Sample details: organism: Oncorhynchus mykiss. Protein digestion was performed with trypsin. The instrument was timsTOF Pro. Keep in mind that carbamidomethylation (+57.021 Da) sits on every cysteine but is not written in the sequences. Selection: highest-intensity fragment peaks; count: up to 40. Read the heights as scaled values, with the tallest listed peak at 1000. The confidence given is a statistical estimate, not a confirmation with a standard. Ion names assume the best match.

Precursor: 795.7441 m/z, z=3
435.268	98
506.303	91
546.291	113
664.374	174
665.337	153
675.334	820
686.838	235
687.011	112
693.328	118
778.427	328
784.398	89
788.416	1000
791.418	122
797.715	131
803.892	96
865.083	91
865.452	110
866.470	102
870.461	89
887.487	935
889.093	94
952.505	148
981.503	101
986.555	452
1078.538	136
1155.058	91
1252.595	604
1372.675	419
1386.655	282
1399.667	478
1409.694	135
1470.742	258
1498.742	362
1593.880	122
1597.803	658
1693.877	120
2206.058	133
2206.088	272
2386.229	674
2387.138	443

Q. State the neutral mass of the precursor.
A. Neutral mass = 3 × (m/z − 1.00728) = 2384.210 Da.

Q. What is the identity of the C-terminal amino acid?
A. Lysine, symbol K.

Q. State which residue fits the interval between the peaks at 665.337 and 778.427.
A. Delta = 113.090; match: leucine or isoleucine (L/I) (residue mass 113.084).

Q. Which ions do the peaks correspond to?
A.
ion	m/z
y5	546.291
y6 +E	675.334
y7 +L	788.416
y8 +V	887.487
y9 +V	986.555
b5	665.337
b6 +I	778.427
b7 +S	865.452
b11	1252.595
b12 +F	1399.667
b13 +V	1498.742
b14 +V	1597.803
y8-NH3	870.461
b15-NH3	1693.877
a13	1470.742

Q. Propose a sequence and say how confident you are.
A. WHLVEISSQGDFVVLEVDGQK (0.99)

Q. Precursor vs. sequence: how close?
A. Theoretical m/z = 795.7410, thus error = +3.9 ppm.

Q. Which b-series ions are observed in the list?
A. b5, b6, b7, b11, b12, b13 and b14.